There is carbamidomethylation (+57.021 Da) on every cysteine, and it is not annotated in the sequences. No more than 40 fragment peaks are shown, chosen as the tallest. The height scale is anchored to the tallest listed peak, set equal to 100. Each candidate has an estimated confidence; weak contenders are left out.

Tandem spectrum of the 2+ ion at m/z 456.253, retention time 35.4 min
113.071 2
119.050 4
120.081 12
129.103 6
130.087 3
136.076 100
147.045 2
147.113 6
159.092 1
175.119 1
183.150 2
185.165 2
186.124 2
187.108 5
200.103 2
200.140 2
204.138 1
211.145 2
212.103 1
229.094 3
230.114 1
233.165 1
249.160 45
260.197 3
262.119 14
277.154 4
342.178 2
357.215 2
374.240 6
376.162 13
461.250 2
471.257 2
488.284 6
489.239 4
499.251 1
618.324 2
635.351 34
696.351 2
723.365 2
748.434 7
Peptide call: YIFNNLK 0.99
Bond coverage: 6 of 6
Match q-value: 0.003
Neutral mass: 910.491 Da
Residues the ladder does not order: none
Marked peaks: y1 +K 147.113 | y2 +L 260.197 | y3 +N 374.240 | y4 +N 488.284 | y5 +F 635.351 | y6 +I 748.434 | b2 +YI 277.154 | y1-H2O 129.103 | y1-NH3 130.087 | y3-NH3 357.215 | y4-NH3 471.257 | y5-NH3 618.324 | a2 249.160 | int. NN 229.094 | int. FN 262.119 | int. NNL 342.178 | int. FNN 376.162 | imm(F) 120.081 | imm(Y) 136.076

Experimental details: Proteins were proteolysed with trypsin. The instrument was Q Exactive HF, and the fragmentation method was HCD.